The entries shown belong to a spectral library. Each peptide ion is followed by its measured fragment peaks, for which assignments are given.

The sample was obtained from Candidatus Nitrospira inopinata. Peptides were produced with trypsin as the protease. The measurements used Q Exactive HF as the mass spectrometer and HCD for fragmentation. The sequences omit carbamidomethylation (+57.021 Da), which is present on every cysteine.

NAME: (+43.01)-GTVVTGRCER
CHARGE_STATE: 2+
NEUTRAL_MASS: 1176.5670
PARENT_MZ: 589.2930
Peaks
(110.0718 17)
(112.0875 91) immonium R-NH3
(116.0711 19)
(147.3178 52)
(147.3253 39)
(147.4431 19)
(156.0770 47)
(158.0928 23) y1-NH3
(171.1498 28) int. VV-CO
(173.1288 33) int. TV-CO
(174.0875 39) a2
(175.1194 444) y1
(184.0721 76) b2-H2O
(199.1446 18) int. VV
(201.1235 52) int. TV
(202.0827 232) b2
(216.3382 20)
(229.1301 20)
(240.1348 61) int. VTG-H2O
(255.1457 116)
(258.1449 26) int. VTG
(273.1562 82) a3
(283.1406 232) b3-H2O
(301.1513 389) b3
(304.1620 24) y2
(339.1611 25) y5 2+
(381.1727 20) y6-NH3 2+
(389.6863 47) y6 2+
(400.2203 73) b4
(430.7072 36) y7-NH3 2+
(439.2194 56) y7 2+
(464.1932 63) y3
(488.7539 38) y8 2+
(534.7813 20)
(539.2777 26) y9 2+
(543.7867 48)
(545.7754 45)
(558.7797 55)
(567.2762 159)
(567.7885 999)
(571.7750 21)
(580.2862 142) prec-H2O 2+
(580.7794 627) prec-NH3 2+
(603.2684 22) y4-NH3
(617.2867 21)
(660.2891 188) y5-NH3
(677.3151 32) y5
(714.3878 24) b7
(718.3337 45)
(721.3304 19)
(736.3420 37)
(761.3372 480) y6-NH3
(778.3655 53) y6
(817.4019 34)
(835.4124 25)
(860.4056 340) y7-NH3
(877.4356 38) y7
(959.4730 52) y8-NH3
(960.4586 37)
(975.4702 65) a9
(978.4716 19)
(986.4340 18) b9-NH3
(1003.4644 103) b9
(1021.4746 61)
How sure: fairly confident

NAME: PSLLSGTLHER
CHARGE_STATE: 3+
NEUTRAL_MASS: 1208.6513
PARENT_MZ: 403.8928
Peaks
(84.0452 49) immonium E-H2O
(86.0972 999) immonium L/I
(102.0556 79) immonium E
(110.0719 163) immonium H
(115.0871 82)
(116.0711 172)
(120.0812 119)
(123.9889 39)
(127.0869 41)
(129.0662 47)
(129.1026 80)
(143.0818 61)
(155.0819 76)
(155.0929 70)
(157.0975 141) a2
(157.1339 39)
(167.0818 69) b2-H2O
(173.0924 88)
(173.1289 366)
(175.1194 260) y1
(178.0536 117)
(183.0769 52)
(183.1133 42)
(185.0925 102) b2
(194.6247 60)
(199.1808 95)
(201.0875 51)
(201.1237 238)
(210.0257 159)
(211.0099 66)
(221.1144 87) y3 2+
(229.1189 38)
(252.1381 62)
(280.1663 50) b3-H2O
(298.1765 42) b3
(300.2400 93)
(304.1626 87) y2
(309.1928 101)
(317.2666 160)
(326.2192 155)
(343.2459 90)
(356.6909 41) y6 2+
(360.2720 82)
(369.1057 69)
(369.2252 640)
(379.2095 338)
(386.2517 123)
(400.2069 96) y7 2+
(441.2213 180) y3
(452.2513 79)
(456.7493 65) y8 2+
(476.2261 50)
(494.2368 323)
(505.7977 52)
(527.2997 65)
(554.3049 85) y4
(565.3358 74)
(607.3213 126)
(655.3530 38) y5
(664.4033 54)
(712.3745 138) y6
(781.3962 52) y7-H2O
(799.4070 396) y7
(912.4911 153) y8
How sure: confident

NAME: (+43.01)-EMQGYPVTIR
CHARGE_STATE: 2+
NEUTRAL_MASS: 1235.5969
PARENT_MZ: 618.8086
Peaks
(86.0972 324) immonium L/I
(101.0716 158) immonium Q
(102.0556 250) immonium E
(104.0535 285) immonium M
(110.0718 109)
(120.0811 89)
(127.0870 418)
(128.0711 71)
(129.1026 123)
(130.0656 53)
(133.0862 54)
(136.0760 224) immonium Y
(145.0611 145) a1
(149.0747 92)
(158.0927 70) y1-NH3
(159.0918 82)
(173.0561 570) b1
(175.1194 408) y1
(183.1496 72)
(186.0876 83) int. QG
(226.1191 53)
(233.0959 51)
(243.0803 92)
(245.0775 56)
(258.0914 59)
(260.1068 235) int. MQ
(272.1722 88)
(283.1405 114)
(288.2036 73) y2
(293.1899 83) y5 2+
(300.1675 58)
(303.1780 110)
(304.0966 79) b2
(317.1284 132) int. MQG
(371.1391 59)
(389.2512 95) y3
(396.2245 135)
(413.2510 81)
(428.1614 57)
(458.2570 100) y8-H2O 2+
(489.1769 146) b4
(508.3259 52)
(568.3472 60) y5-NH3
(579.3461 72)
(585.3730 999) y5
(587.3600 52)
(592.3298 54)
(596.8629 77)
(600.8445 60)
(643.8639 54)
(665.3662 74)
(708.3849 98)
(721.3761 63)
(729.8875 74)
(748.4365 167) y6
(772.9068 73)
(785.9014 60)
(805.4581 802) y7
(830.4197 107)
(843.4109 71)
(851.9240 68)
(916.4907 100) y8-NH3
(933.5177 206) y8
(1064.5608 58) y9
How sure: fairly confident

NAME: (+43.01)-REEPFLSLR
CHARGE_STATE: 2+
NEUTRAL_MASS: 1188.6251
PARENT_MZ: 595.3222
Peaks
(84.0452 47) immonium E-H2O
(84.0816 65)
(86.0972 462) immonium L/I
(101.0717 48)
(102.0556 29) immonium E
(104.0535 40)
(110.0719 68)
(112.0875 27) immonium R-NH3
(115.0872 24)
(116.0711 26)
(120.0813 91) immonium F
(127.0870 52)
(129.1027 63)
(131.1183 26)
(136.0761 29)
(158.0928 42) y1-NH3
(173.0925 40)
(175.1194 296) y1
(183.0882 26)
(201.1238 303) int. LS
(216.0987 23)
(225.0988 30)
(229.1189 268)
(242.1504 77)
(271.1767 28) y2-NH3
(312.1306 23) b2-NH3
(329.1942 26)
(342.2030 47)
(346.2204 30)
(353.1585 40)
(358.2096 26) y3-NH3
(366.7245 34) y6 2+
(375.2355 23) y3
(393.7247 25)
(406.7145 34)
(415.2282 26)
(441.1740 57) b3-NH3
(452.2255 38)
(458.2003 38) b3
(460.2355 25)
(477.2609 48)
(505.2930 54)
(531.2725 46)
(548.2990 125)
(551.8250 33)
(564.8153 24)
(565.3060 65)
(573.8185 434)
(586.8077 999) prec-NH3 2+
(633.3872 23)
(659.3683 28)
(676.3939 79)
(702.3739 62)
(719.3996 51)
(732.4420 170) y6
(761.4462 29)
(787.4246 56)
(804.4524 78)
(813.4047 42)
(830.4321 90)
(847.4583 60)
(861.4850 24) y7
(885.4122 25) b7-NH3
(990.5275 30) y8
How sure: fairly confident